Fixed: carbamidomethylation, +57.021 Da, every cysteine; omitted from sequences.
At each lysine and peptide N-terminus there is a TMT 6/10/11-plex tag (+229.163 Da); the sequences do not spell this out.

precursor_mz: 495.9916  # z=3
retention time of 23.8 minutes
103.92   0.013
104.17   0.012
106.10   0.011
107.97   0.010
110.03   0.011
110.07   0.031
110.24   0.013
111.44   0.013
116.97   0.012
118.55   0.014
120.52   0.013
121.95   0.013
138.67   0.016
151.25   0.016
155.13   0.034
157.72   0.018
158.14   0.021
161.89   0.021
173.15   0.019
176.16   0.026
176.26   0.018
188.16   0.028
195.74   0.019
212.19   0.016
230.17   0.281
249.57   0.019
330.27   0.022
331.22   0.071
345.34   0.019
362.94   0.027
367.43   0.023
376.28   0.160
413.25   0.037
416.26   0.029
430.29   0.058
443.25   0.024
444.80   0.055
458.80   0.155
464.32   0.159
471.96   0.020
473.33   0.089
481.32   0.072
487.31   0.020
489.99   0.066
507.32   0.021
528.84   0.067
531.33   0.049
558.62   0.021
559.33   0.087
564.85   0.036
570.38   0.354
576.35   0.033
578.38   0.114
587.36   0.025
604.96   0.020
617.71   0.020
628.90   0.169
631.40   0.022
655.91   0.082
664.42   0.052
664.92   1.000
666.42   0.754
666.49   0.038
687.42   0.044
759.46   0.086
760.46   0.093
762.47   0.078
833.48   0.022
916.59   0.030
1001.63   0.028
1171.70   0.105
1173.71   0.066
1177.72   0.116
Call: TVEKPPK 99%
PTMs: only the fixed ones
Mass error: -0.4 ppm
Intensity explained: 32%
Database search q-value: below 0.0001
Annotation: y1 (376.28), y2 (473.33), y3 (570.38), y4++ (464.32), y5++ (528.84), y6++ (578.38), b1 (331.22), b2 (430.29), b3 (559.33), b4 (916.59), b4++ (458.80), b5++ (507.32), a3 (531.33), precursor-H2O+++ (489.99), cleaved tag (230.17)

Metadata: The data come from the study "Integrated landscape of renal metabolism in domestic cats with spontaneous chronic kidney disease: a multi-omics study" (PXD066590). The sample is from Felis catus. Sample conditions: material: kidney medulla. Digestion: trypsin. Instrument used: Orbitrap Fusion Lumos.